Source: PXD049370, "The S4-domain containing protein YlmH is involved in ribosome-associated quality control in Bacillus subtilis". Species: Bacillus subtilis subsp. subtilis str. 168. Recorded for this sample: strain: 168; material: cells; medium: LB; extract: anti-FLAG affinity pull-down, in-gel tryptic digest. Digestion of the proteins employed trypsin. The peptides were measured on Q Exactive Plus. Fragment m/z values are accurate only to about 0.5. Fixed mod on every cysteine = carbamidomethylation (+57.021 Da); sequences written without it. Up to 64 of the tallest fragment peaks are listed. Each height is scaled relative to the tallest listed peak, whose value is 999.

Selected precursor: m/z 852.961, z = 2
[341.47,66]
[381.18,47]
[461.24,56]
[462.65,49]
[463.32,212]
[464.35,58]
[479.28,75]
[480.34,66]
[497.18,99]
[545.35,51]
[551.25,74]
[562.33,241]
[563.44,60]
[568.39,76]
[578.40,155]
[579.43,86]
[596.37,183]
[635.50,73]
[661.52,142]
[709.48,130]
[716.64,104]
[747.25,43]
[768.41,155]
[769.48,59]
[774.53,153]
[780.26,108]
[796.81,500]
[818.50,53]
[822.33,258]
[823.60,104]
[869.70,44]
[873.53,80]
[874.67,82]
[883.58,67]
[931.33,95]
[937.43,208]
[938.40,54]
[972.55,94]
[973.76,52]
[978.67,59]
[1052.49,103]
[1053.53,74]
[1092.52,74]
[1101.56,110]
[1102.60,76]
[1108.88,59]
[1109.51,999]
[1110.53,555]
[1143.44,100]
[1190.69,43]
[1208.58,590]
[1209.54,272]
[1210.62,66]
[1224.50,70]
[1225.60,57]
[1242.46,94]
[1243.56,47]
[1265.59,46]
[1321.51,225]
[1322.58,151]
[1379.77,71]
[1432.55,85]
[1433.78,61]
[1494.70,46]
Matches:
1. (fo)-KVQLVGDDLFVTNTK: 85%
Calculated monoisotopic mass: 1703.9094 Da
Intensity explained: 60%
Species: Bacillus subtilis
Measured neutral mass: 1703.907 Da
Residues the ladder does not order: K1-Q3, T12-K15
Peak assignments: 463.32 is y4, 562.33 is y5, 709.48 is y6, 822.33 is y7, 937.43 is y8, 1052.49 is y9, 1109.51 is y10, 1208.58 is y11, 661.52 is y12 2+, 497.18 is b4, 596.37 is b5, 768.41 is b7, 1143.44 is b10, 545.35 is y5-NH3, 1092.52 is y10-NH3, 1190.69 is y11-H2O, 479.28 is b4-H2O, 578.40 is b5-H2O, 635.50 is b6-H2O, 568.39 is a5, 464.35 is y4 M+1, 563.44 is y5 M+1, 769.48 is b7 M+1, 938.40 is y8 M+1, 1053.53 is y9 M+1, 1110.53 is y10 M+1, 1209.54 is y11 M+1